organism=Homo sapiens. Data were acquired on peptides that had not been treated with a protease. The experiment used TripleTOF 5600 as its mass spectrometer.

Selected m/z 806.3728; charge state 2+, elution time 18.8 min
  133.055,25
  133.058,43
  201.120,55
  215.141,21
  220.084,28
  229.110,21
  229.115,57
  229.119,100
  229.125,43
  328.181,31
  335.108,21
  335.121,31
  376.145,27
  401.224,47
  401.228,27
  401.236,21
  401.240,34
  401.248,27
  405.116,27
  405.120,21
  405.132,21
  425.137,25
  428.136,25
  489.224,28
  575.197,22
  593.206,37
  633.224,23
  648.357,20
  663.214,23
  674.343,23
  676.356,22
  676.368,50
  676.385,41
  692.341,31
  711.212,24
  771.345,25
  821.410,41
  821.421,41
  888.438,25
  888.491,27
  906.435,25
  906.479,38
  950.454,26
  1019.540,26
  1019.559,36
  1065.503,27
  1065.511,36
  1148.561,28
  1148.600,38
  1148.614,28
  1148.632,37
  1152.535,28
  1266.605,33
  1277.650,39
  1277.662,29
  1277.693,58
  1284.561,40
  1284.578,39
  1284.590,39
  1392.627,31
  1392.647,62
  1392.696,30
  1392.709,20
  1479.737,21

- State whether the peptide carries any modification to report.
  No.

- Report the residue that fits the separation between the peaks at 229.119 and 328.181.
  Taking the difference yields 99.062, in agreement with valine (V), residue mass 99.068.

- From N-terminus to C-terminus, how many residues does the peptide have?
  14 residues long.

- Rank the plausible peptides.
  DLVGKYETLEEDSN, probability 99%

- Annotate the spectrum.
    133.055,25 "?"
  133.058,43 "y1"
  201.120,55 "a2"
  215.141,21 "?"
  220.084,28 "y2"
  229.110,21 "?"
  229.115,57 "?"
  229.119,100 "b2"
  229.125,43 "?"
  328.181,31 "b3"
  335.108,21 "?"
  335.121,31 "y3"
  376.145,27 "?"
  401.224,47 "?"
  401.228,27 "?"
  401.236,21 "?"
  401.240,34 "?"
  401.248,27 "?"
  405.116,27 "?"
  405.120,21 "?"
  405.132,21 "?"
  425.137,25 "?"
  428.136,25 "?"
  489.224,28 "?"
  575.197,22 "y5-H2O"
  593.206,37 "y5"
  633.224,23 "?"
  648.357,20 "?"
  663.214,23 "?"
  674.343,23 "?"
  676.356,22 "?"
  676.368,50 "b6"
  676.385,41 "?"
  692.341,31 "y12^2"
  711.212,24 "?"
  771.345,25 "?"
  821.410,41 "?"
  821.421,41 "?"
  888.438,25 "b8-H2O"
  888.491,27 "?"
  906.435,25 "b8"
  906.479,38 "?"
  950.454,26 "?"
  1019.540,26 "b9"
  1019.559,36 "?"
  1065.503,27 "?"
  1065.511,36 "?"
  1148.561,28 "?"
  1148.600,38 "b10"
  1148.614,28 "?"
  1148.632,37 "?"
  1152.535,28 "?"
  1266.605,33 "?"
  1277.650,39 "b11"
  1277.662,29 "?"
  1277.693,58 "?"
  1284.561,40 "y11"
  1284.578,39 "?"
  1284.590,39 "?"
  1392.627,31 "?"
  1392.647,62 "b12"
  1392.696,30 "?"
  1392.709,20 "?"
  1479.737,21 "b13"